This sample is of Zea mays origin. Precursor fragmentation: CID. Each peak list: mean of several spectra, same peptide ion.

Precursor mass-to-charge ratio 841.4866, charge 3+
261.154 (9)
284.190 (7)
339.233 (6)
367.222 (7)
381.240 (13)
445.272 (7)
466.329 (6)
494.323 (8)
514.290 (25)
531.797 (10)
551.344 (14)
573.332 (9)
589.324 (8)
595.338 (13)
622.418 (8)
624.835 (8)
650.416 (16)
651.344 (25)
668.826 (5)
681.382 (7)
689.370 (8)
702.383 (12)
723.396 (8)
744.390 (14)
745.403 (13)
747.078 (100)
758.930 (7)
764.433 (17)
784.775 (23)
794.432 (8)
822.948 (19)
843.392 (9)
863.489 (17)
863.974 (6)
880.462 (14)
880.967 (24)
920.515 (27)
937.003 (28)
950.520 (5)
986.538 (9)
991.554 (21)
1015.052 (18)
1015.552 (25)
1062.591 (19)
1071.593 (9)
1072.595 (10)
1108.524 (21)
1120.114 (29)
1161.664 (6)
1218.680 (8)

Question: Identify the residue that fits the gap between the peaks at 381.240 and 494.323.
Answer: Delta = 113.083; match: leucine or isoleucine (L/I) (residue mass 113.084).

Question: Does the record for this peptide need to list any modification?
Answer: Yes, modified as follows: deamidation on N9.

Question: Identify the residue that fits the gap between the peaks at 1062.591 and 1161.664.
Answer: The interval measures 99.073 and matches valine (V), residue mass 99.068.

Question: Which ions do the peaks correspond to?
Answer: 284.190 b3 | 367.222 internal PLGV | 381.240 b4 | 466.329 a5 | 494.323 b5 | 514.290 y4 | 531.797 y10 2+ | 551.344 b6 | 595.338 internal PLGVLN(deam) | 622.418 a7 | 650.416 b7 | 651.344 y5 | 702.383 y14 2+ | 747.078 y23 3+ | 758.930 y15 2+ | 764.433 y6 | 784.775 y24 3+ | 794.432 y16 2+ | 822.948 y17 2+ | 863.489 y7 | 880.462 y18 2+ | 880.967 y18 2+ isotope | 920.515 y8 | 937.003 y19 2+ | 986.538 y20 2+ | 991.554 y9 | 1015.052 y21 2+ | 1015.552 y21 2+ isotope | 1062.591 y10 | 1071.593 y22 2+ | 1120.114 y23 2+ | 1161.664 y11 | 1218.680 y12

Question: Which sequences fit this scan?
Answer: VALPLGVLN(deam)GALNAGVAAGVIHPLER
Estimated confidence: 0.99